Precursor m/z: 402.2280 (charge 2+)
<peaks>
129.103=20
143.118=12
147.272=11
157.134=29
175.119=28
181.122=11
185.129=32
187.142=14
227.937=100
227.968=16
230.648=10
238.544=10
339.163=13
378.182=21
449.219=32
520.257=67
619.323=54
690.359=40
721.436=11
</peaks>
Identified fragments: 520.257 y5 | 619.323 y6 | 690.359 y7 | 185.129 b2 | 449.219 y4 | 157.134 a2 | 378.182 y3 | 129.103 y1-H2O
Match: IAVAAGC[Propionamide]K
Confidence: 75%
Other candidates: something else (confidence 25%)
Measured neutral mass: 802.441 Da

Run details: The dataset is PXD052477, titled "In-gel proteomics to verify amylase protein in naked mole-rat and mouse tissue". Organisms in this study: Mus musculus and Heterocephalus glaber. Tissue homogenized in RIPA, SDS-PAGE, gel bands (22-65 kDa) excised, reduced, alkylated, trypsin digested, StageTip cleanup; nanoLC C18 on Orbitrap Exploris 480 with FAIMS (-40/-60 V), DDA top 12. Conditions of this sample: extract: in-gel tryptic digest. The protein sample was treated with trypsin for digestion. Mass spectrometer: Orbitrap Exploris 480. Fragmentation method: HCD.